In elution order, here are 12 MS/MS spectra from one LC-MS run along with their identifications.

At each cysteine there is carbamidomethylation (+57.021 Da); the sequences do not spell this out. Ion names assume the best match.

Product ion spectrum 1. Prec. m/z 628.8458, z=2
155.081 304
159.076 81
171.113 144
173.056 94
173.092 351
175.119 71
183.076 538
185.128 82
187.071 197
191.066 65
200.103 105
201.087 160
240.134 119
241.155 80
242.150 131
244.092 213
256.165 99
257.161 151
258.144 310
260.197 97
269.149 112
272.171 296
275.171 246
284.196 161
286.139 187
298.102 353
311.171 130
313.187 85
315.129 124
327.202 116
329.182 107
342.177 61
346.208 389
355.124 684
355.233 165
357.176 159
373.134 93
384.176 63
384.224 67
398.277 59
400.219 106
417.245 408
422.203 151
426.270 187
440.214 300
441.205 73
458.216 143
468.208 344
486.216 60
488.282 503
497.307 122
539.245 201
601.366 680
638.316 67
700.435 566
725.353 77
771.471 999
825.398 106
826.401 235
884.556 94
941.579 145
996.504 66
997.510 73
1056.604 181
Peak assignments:
* 275.171 = y2 +QK
* 346.208 = y3 +A
* 417.245 = y4 +A
* 488.282 = y5 +A
* 601.366 = y6 +L
* 700.435 = y7 +V
* 771.471 = y8 +A
* 884.556 = y9 +L
* 941.579 = y10 +G
* 1056.604 = y11 +D
* 201.087 = b2 +EA
* 373.134 = b4 +DG
* 486.216 = b5 +L
* 257.161 = y2-H2O
* 258.144 = y2-NH3
* 329.182 = y3-NH3
* 400.219 = y4-NH3
* 183.076 = b2-H2O
* 298.102 = b3-H2O
* 355.124 = b4-H2O
* 468.208 = b5-H2O
* 539.245 = b6-H2O
* 638.316 = b7-H2O
* 173.092 = a2
* 159.076 = internal AD-CO
* 171.113 = internal GL
* 173.056 = internal DG
* 185.128 = internal LA
* 187.071 = internal AD
* 200.103 = internal AQ
* 242.150 = internal GLA
* 244.092 = internal ADG
* 256.165 = internal LAA
* 284.196 = internal LAV
* 286.139 = internal DGL
* 327.202 = internal LAAA
* 342.177 = internal AAAQ
* 355.233 = internal AVLA
* 357.176 = internal ADGL
Candidate: EADGLAVLAAAQK
Reliability: 99%
Other contenders: none

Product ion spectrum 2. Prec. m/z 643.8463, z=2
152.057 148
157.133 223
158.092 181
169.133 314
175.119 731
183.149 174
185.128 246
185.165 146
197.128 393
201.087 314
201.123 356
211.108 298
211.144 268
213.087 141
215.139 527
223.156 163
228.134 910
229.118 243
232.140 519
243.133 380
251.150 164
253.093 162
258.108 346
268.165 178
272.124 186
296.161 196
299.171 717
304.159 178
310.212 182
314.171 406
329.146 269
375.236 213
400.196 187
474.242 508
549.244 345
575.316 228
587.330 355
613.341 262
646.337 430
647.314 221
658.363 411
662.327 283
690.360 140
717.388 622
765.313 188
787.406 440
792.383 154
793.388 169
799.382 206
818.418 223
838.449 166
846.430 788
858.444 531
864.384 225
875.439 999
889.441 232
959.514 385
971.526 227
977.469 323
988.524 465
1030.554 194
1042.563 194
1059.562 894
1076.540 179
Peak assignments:
* 175.119 = y1 +R
* 690.360 = y6
* 818.418 = y8 +GA
* 875.439 = y9 +G
* 988.524 = y10 +L
* 1059.562 = y11 +A
* 228.134 = b2 +VQ
* 299.171 = b3 +A
* 158.092 = y1-NH3
* 211.108 = b2-NH3
* 272.124 = internal EAA
Candidate: VQALGGAMEAALR
Reliability: 99%
Other contenders: none
Another precursor seems to contribute: GAEALEAAAESIR, charge 2, m/z 644.33; its peaks: b3 258.108, b4 329.146, y3 375.236, y5 575.316, y7 717.388, y8 846.430, y9 959.514, y10 1030.554

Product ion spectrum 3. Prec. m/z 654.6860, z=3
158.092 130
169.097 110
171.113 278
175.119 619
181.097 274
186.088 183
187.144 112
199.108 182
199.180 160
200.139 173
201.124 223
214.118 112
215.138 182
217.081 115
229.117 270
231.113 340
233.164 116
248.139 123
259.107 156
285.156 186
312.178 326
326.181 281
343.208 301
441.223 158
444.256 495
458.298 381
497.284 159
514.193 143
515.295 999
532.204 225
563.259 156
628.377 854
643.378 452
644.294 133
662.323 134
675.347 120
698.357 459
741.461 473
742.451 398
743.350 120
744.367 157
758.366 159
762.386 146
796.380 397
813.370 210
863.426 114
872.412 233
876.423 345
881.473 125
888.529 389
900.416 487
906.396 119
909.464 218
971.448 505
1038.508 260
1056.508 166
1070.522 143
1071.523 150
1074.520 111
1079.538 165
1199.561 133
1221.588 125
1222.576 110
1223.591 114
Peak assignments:
* 175.119 = y1 +R
* 343.208 = y3 +PA
* 444.256 = y4 +T
* 515.295 = y5 +A
* 628.377 = y6 +L
* 741.461 = y7 +L
* 888.529 = y8 +F
* 675.347 = b6
* 876.423 = b8 +SN
* 1074.520 = b10 +PT
* 1221.588 = b11 +F
* 158.092 = y1-NH3
* 326.181 = y3-NH3
* 214.118 = y4-NH3++
* 497.284 = y5-H2O
* 744.367 = b7-H2O
* 1056.508 = b10-H2O
* 285.156 = internal VGQ
* 643.378 = internal PTFLLA
Candidate: KFDVGQSNPTFLLATPAR
Reliability: 99%
Other contenders: none
Another precursor seems to contribute: QFGDTLVEVASDGSIEHR, charge 3, m/z 653.98; its peaks: y2 312.178, y3 441.223, y6 698.357, y8 900.416, y9 971.448, y10 1070.522, y11 1199.561

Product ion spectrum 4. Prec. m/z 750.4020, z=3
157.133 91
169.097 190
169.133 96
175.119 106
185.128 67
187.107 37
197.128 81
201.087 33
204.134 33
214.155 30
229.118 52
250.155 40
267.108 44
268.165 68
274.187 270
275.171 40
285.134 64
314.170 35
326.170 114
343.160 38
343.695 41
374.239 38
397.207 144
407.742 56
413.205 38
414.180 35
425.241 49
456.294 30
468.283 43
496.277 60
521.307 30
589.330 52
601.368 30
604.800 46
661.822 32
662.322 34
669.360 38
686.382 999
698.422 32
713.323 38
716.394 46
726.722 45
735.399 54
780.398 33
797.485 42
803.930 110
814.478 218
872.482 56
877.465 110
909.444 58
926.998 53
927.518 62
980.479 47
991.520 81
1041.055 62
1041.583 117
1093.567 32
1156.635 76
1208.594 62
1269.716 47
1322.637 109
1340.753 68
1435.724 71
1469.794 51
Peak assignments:
* 175.119 = y1 +R
* 274.187 = y2 +V
* 589.330 = y5 +SVE
* 686.382 = y6 +P
* 343.695 = y6++
* 814.478 = y7 +K
* 407.742 = y7++
* 521.307 = y9++ +NI
* 1156.635 = y10 +D
* 1269.716 = y11 +L
* 1340.753 = y12 +A
* 1469.794 = y13 +E
* 735.399 = y13++
* 803.930 = y14++ +H
* 877.465 = y15++ +F
* 926.998 = y16++ +V
* 991.520 = y17++ +E
* 1041.055 = y18++ +V
* 726.722 = y19+++ +P
* 169.097 = b2 +AP
* 268.165 = b3 +V
* 397.207 = b4 +E
* 496.277 = b5 +V
* 780.398 = b7 +FH
* 909.444 = b8 +E
* 980.479 = b9 +A
* 1093.567 = b10 +L
* 1208.594 = b11 +D
* 604.800 = b11++
* 1322.637 = b12 +N
* 661.822 = b12++
* 1435.724 = b13 +I
* 669.360 = y6-NH3
* 250.155 = b3-H2O
* 468.283 = a5
* 169.133 = internal PV-CO
* 187.107 = internal SV
* 197.128 = internal PV
* 201.087 = internal EA
* 229.118 = internal VE
* 267.108 = internal HE
* 285.134 = internal FH
* 326.170 = internal PVE
* 343.160 = internal LDN
* 413.205 = internal PSVE
* 414.180 = internal FHE
* 425.241 = internal PVEV
* 662.322 = b12++ M+1
Candidate: APVEVFHEALDNIKPSVEVR
Reliability: 99%
Other contenders: none
Another precursor seems to contribute: AIEAPLRQIAENAGVDGAVVAGK, charge 3, m/z 750.41; its peaks: b2 185.128, y2 204.134, y3 275.171, b3 314.170, y4 374.239, y7 601.368, y8 716.394, y10 872.482

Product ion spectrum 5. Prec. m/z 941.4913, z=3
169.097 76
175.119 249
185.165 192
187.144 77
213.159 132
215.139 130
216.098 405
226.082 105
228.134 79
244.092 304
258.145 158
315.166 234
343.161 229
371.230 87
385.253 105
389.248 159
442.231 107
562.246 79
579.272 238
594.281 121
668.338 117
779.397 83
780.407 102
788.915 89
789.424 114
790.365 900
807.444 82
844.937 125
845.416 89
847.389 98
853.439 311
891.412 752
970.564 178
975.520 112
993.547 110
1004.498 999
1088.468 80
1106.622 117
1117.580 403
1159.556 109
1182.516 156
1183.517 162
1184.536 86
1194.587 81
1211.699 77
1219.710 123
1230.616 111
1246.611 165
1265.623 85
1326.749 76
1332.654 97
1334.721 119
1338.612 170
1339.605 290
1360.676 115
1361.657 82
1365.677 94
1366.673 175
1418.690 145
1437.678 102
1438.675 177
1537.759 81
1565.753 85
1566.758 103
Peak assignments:
* 175.119 = y1 +R
* 579.272 = y4 +PCF
* 790.365 = y6 +PN
* 891.412 = y7 +T
* 1004.498 = y8 +I
* 1117.580 = y9 +I
* 1246.611 = y10 +E
* 1360.676 = y11 +N
* 213.159 = b2 +VL
* 594.281 = b5 +EHD
* 779.397 = b7 +GK
* 993.547 = b9 +LT
* 1106.622 = b10 +L
* 1219.710 = b11 +L
* 1334.721 = b12 +D
* 788.915 = b14++ +QN
* 853.439 = b15++ +E
* 562.246 = y4-NH3
* 975.520 = b9-H2O
* 780.407 = b14-NH3++
* 844.937 = b15-NH3++
* 185.165 = a2
* 187.144 = internal LT-CO
* 215.139 = internal LT
* 216.098 = internal DQ-CO
* 244.092 = internal DQ
Candidate: VLEHDGKLTLLDQNEIITPNPCFR
Reliability: 99%
Other contenders: none

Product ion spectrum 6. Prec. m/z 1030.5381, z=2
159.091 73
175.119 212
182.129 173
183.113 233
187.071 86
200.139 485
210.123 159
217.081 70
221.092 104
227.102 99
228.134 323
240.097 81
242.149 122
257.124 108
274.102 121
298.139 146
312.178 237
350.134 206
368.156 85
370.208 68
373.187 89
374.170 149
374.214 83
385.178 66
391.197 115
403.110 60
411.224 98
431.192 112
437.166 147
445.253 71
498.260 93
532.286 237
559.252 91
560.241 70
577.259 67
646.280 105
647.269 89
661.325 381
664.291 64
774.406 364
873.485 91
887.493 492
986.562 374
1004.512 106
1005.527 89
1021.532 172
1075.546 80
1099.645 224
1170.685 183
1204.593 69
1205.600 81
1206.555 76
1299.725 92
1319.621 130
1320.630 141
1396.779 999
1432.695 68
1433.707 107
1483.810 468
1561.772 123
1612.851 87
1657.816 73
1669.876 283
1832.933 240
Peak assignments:
* 175.119 = y1 +R
* 374.214 = y3 +AQ
* 445.253 = y4 +A
* 532.286 = y5 +S
* 661.325 = y6 +E
* 774.406 = y7 +I
* 887.493 = y8 +L
* 986.562 = y9 +V
* 1099.645 = y10 +L
* 1170.685 = y11 +A
* 1299.725 = y12 +E
* 1396.779 = y13 +P
* 1483.810 = y14 +S
* 1612.851 = y15 +E
* 1669.876 = y16 +G
* 1832.933 = y17 +Y
* 228.134 = b2 +QV
* 391.197 = b3 +Y
* 577.259 = b5 +GE
* 664.291 = b6 +S
* 210.123 = b2-H2O
* 373.187 = b3-H2O
* 374.170 = b3-NH3
* 431.192 = b4-NH3
* 559.252 = b5-H2O
* 646.280 = b6-H2O
* 647.269 = b6-NH3
* 200.139 = a2
* 1021.532 = prec-H2O++
* 187.071 = internal GE
* 217.081 = internal ES
* 221.092 = internal YG
* 227.102 = internal PE
* 274.102 = internal GES
* 298.139 = internal PEA
* 350.134 = internal YGE
* 411.224 = internal PEAL
* 437.166 = internal YGES
Candidate: QVYGESPEALVLIESAAQR
Reliability: 99%
Other contenders: none
Another precursor seems to contribute: LQQQQLDEAMSELQQLR, charge 2, m/z 1029.52; its peaks: b2 242.149, b3 370.208, y8 1004.512, y10 1204.593, y11 1319.621

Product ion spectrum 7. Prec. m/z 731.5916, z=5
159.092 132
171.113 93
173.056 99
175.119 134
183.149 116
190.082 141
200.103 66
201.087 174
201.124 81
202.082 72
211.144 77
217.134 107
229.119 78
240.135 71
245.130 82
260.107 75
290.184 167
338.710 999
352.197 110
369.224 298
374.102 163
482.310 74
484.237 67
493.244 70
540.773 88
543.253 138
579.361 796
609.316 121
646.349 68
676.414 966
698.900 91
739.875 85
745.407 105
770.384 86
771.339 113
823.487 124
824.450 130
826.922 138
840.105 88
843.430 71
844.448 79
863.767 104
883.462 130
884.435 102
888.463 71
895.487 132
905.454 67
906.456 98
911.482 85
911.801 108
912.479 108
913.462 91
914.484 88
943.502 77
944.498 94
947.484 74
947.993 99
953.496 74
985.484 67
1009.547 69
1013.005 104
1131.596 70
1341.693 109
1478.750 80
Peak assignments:
* 175.119 = y1 +R
* 369.224 = y3 +PP
* 482.310 = y4 +L
* 579.361 = y5 +P
* 290.184 = y5++
* 676.414 = y6 +P
* 338.710 = y6++
* 823.487 = y7 +F
* 543.253 = b5
* 771.339 = b7 +PM
* 884.435 = b8 +I
* 985.484 = b9 +T
* 493.244 = b9++
* 1341.693 = b13
* 1478.750 = b14 +H
* 739.875 = b14++
* 911.482 = b27+++
* 944.498 = b28+++ +V
* 352.197 = y3-NH3
* 484.237 = b9-H2O++
* 540.773 = b10-H2O++
* 171.113 = internal AV
* 183.149 = internal PL-CO
* 200.103 = internal QA
* 201.087 = internal EA
* 201.124 = internal VE-CO
* 211.144 = internal PL
* 217.134 = internal FP-CO
* 229.119 = internal VE
* 240.135 = internal PAA
* 245.130 = internal FP
Candidate: RADEAPMITLATAHPAKFPAAVEQASGVFPPLPPR
Reliability: 90%
Other contenders: none

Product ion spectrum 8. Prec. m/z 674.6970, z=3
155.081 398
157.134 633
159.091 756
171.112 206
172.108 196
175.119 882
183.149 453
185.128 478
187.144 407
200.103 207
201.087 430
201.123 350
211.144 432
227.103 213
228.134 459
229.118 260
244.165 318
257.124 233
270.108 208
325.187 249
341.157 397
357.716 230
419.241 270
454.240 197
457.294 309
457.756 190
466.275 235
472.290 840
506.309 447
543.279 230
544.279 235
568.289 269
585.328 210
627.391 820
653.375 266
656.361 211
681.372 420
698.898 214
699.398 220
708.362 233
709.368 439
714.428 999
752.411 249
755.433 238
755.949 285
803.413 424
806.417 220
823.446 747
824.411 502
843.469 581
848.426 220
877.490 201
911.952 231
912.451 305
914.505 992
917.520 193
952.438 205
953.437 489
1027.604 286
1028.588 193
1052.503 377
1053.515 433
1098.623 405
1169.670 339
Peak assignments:
* 244.165 = y2 +PK
* 457.294 = y4 +GR
* 627.391 = y6 +GL
* 714.428 = y7 +S
* 357.716 = y7++
* 843.469 = y8 +E
* 914.505 = y9 +A
* 457.756 = y9++
* 1027.604 = y10 +I
* 1098.623 = y11 +A
* 1169.670 = y12 +A
* 585.328 = y12++
* 698.898 = y14++ +NL
* 755.433 = y15++ +L
* 270.108 = b3 +GDP
* 228.134 = internal GLG
* 568.289 = internal PGWLN
* 681.372 = internal PGWLNL
* 159.091 = imm. W
* 699.398 = y14++ M+1
Candidate: GDPGWLNLAAIAESGLGRPK
Reliability: 99%
Other contenders: none

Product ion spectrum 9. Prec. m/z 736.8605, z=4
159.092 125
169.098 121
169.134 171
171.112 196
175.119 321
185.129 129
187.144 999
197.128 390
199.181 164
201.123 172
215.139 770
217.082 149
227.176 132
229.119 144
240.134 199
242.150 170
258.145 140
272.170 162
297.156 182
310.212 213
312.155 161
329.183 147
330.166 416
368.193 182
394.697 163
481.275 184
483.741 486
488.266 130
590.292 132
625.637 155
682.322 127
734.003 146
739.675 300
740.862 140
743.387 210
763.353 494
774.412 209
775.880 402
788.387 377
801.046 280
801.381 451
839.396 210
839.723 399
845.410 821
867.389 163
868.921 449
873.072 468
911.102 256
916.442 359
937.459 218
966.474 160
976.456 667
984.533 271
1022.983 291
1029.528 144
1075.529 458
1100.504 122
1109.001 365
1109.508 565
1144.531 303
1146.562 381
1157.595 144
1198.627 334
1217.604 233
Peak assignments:
* 175.119 = y1 +R
* 966.474 = y8
* 483.741 = y8++
* 775.880 = y14++
* 868.921 = y15++ +W
* 937.459 = y16++ +H
* 1022.983 = y18++ +GN
* 682.322 = y18+++
* 1109.001 = y20++ +GD
* 739.675 = y20+++
* 1144.531 = y21++ +A
* 763.353 = y21+++
* 801.046 = y22+++ +L
* 839.396 = y23+++ +D
* 873.072 = y24+++ +T
* 215.139 = b2 +IT
* 1100.504 = y20-NH3++
* 197.128 = b2-H2O
* 310.212 = b3-H2O
* 187.144 = a2
* 185.129 = internal LA
* 201.123 = internal DL-CO
* 217.082 = internal TD
* 229.119 = internal DL
* 242.150 = internal LAG
* 312.155 = internal ITD-H2O
* 330.166 = internal ITD
* 159.092 = imm. W
* 801.381 = y22+++ M+1
* 1109.508 = y20++ M+1
Candidate: ITITDLAGDGNHWAAEVVDESFRGQSR
Reliability: 90%
Other contenders: none

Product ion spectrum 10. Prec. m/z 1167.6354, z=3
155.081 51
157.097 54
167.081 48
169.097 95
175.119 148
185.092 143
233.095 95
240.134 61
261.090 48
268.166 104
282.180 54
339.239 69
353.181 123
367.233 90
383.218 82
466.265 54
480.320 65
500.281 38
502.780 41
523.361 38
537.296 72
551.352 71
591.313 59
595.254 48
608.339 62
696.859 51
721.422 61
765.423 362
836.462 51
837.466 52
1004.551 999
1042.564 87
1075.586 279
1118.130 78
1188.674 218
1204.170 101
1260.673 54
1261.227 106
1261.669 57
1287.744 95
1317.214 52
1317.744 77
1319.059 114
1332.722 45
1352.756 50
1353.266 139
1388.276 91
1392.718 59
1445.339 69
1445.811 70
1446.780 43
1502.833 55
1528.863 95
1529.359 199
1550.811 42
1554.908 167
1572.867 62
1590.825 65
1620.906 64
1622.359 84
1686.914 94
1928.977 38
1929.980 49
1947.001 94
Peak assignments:
* 175.119 = y1 +R
* 500.281 = y4 +PLD
* 765.423 = y7 +PPA
* 383.218 = y7++
* 836.462 = y8 +A
* 1004.551 = y10 +PA
* 502.780 = y10++
* 1075.586 = y11 +A
* 1188.674 = y12 +L
* 1287.744 = y13 +V
* 1554.908 = y16 +PGL
* 1118.130 = y22++
* 1204.170 = y24++ +GD
* 1352.756 = y27++ +ALL
* 1388.276 = y28++ +A
* 1528.863 = y31++ +PAL
* 1620.906 = y33++ +PS
* 261.090 = b2 +EM
* 1550.811 = b15
* 1947.001 = b19
* 595.254 = b6-H2O
* 1928.977 = b19-H2O
* 1929.980 = b19-NH3
* 233.095 = a2
* 155.081 = internal PG
* 157.097 = internal PS-CO
* 167.081 = internal PS-H2O
* 169.097 = internal PA
* 185.092 = internal PS
* 240.134 = internal APA
* 268.166 = internal PLG
* 282.180 = internal PAL
* 353.181 = internal PSPA
* 367.233 = internal PGLV
* 466.265 = internal PSPAL
* 480.320 = internal PGLVL
* 551.352 = internal PGLVLA
* 591.313 = internal PPAPLD
* 837.466 = y8 M+1
* 1353.266 = y27++ M+1
* 1529.359 = y31++ M+1
Candidate: EMPSPALAALLGDRQPLGEPGLVLAPAAPPAPLDR
Reliability: 90%
Other contenders: none

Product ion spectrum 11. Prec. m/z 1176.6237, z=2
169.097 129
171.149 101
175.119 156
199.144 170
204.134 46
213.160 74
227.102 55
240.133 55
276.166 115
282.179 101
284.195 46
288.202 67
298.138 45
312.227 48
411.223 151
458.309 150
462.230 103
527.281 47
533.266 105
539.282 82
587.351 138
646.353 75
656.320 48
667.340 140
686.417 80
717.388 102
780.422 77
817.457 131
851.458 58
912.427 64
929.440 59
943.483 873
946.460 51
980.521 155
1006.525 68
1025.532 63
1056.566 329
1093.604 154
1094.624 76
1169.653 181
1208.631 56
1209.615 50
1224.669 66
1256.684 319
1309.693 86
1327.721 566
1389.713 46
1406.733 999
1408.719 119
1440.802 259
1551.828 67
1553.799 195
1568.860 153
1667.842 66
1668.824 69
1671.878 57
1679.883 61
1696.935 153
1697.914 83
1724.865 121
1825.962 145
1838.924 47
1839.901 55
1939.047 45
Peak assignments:
* 175.119 = y1 +R
* 276.166 = y2 +T
* 462.230 = y4 +GE
* 533.266 = y5 +A
* 646.353 = y6 +L
* 717.388 = y7 +A
* 943.483 = y9 +PE
* 1056.566 = y10 +L
* 1169.653 = y11 +L
* 1256.684 = y12 +S
* 1327.721 = y13 +A
* 1440.802 = y14 +I
* 1568.860 = y15 +Q
* 1696.935 = y16 +Q
* 1825.962 = y17 +E
* 1939.047 = y18 +L
* 527.281 = b6
* 656.320 = b7 +E
* 1025.532 = b10 +QQI
* 1551.828 = y15-NH3
* 1679.883 = y16-NH3
* 169.097 = internal AP
* 227.102 = internal PE
* 240.133 = internal APA
* 282.179 = internal PAL
* 298.138 = internal PEA
* 411.223 = internal PALE
* 539.282 = internal PALEQ
* 667.340 = internal PALEQQ
Candidate: SSAPALEQQIASLLPEALAGETR
Reliability: 99%
Other contenders: none

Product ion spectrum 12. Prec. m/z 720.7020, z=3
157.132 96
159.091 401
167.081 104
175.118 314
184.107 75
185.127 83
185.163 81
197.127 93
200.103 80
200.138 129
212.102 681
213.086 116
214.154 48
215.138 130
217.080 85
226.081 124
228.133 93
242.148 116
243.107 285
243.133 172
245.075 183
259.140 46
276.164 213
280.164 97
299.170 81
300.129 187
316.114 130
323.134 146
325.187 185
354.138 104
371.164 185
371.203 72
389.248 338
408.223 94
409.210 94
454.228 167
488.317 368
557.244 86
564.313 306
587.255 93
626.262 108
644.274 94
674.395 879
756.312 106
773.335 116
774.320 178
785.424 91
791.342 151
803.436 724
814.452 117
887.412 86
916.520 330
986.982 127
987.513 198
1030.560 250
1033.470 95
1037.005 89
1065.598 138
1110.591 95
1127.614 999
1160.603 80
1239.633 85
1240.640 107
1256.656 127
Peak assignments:
* 175.118 = y1 +R
* 276.164 = y2 +T
* 389.248 = y3 +L
* 488.317 = y4 +V
* 674.395 = y5 +W
* 803.436 = y6 +E
* 916.520 = y7 +I
* 1030.560 = y8 +N
* 1127.614 = y9 +P
* 564.313 = y9++
* 1256.656 = y10 +E
* 243.107 = b2 +NQ
* 300.129 = b3 +G
* 371.164 = b4 +A
* 557.244 = b5 +W
* 644.274 = b6 +S
* 791.342 = b7 +F
* 1033.470 = b9 +IE
* 259.140 = y2-NH3
* 785.424 = y6-H2O
* 1110.591 = y9-NH3
* 1239.633 = y10-NH3
* 226.081 = b2-NH3
* 354.138 = b4-NH3
* 626.262 = b6-H2O
* 773.335 = b7-H2O
* 774.320 = b7-NH3
* 184.107 = internal PN-CO
* 197.127 = internal LT-H2O
* 200.138 = internal NI-CO
* 212.102 = internal PN
* 215.138 = internal LT
* 228.133 = internal NI
* 243.133 = internal IE
* 325.187 = internal PNI
* 454.228 = internal IEPN
* 159.091 = imm. W
* 1240.640 = y10-NH3 M+1
Candidate: NQGAWSFIEPNIEWVLTR
Reliability: 99%
Other contenders: none

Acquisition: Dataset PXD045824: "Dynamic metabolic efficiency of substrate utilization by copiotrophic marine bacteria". The study's record names Alteromonas macleodii and Ruegeria pomeroyi DSS-3. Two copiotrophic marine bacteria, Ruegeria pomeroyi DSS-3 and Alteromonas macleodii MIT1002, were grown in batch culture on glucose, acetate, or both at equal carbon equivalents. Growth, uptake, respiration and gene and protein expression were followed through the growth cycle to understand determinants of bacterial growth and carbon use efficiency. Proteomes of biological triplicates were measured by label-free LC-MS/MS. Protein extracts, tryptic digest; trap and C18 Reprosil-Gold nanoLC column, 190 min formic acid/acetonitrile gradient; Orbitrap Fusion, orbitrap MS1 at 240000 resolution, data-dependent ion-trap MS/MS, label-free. Conditions of this sample: strain: DSS-3; material: cells; medium: glucose + acetate. Proteolysis was carried out with trypsin. Acquisition was done on Orbitrap Fusion.